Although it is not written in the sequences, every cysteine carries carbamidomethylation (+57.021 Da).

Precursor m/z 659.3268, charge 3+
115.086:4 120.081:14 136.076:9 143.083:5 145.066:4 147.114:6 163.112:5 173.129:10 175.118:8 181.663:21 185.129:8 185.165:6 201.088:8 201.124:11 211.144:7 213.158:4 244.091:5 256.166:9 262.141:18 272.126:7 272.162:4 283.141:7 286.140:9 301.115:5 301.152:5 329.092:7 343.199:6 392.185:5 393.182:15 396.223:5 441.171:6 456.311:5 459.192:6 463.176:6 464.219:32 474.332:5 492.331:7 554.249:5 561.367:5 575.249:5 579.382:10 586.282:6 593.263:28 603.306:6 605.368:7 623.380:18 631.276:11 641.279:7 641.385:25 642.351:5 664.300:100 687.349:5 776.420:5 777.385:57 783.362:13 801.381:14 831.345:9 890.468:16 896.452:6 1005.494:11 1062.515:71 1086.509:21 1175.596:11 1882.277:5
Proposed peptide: AAISAGDQSIGDLIAEAMDK
Assignment confidence: 0.99
Matched intensity: 66%
Backbone bonds with an ion: 15 of 19
Protein match: Chaperonin GroEL 2 (groEL2, P9WPE7)
Assignments: 147.114 (y1) | 262.141 (y2) | 393.182 (y3) | 464.219 (y4) | 593.263 (y5) | 664.300 (y6) | 777.385 (y7) | 890.468 (y8) | 1005.494 (y9) | 1062.515 (y10) | 1175.596 (y11) | 143.083 (b2) | 256.166 (b3) | 343.199 (b4) | 586.282 (b7) | 801.381 (b9) | 1086.509 (b12) | 575.249 (y5-H2O) | 396.223 (b5-H2O) | 783.362 (b9-H2O) | 896.452 (b10-H2O) | 115.086 (a2) | 173.129 (int. IS-CO) | 185.129 (int. AI) | 201.088 (int. AE) | 201.124 (int. IS) | 272.126 (int. AEA) | 272.162 (int. AIS) | 286.140 (int. IGD) | 301.115 (int. GDQ)

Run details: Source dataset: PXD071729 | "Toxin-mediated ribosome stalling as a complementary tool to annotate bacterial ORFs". In terms of species, the sample is from Mycobacterium tuberculosis H37Rv. Digestion was done with trypsin. What were the spectra measured on? Orbitrap Eclipse.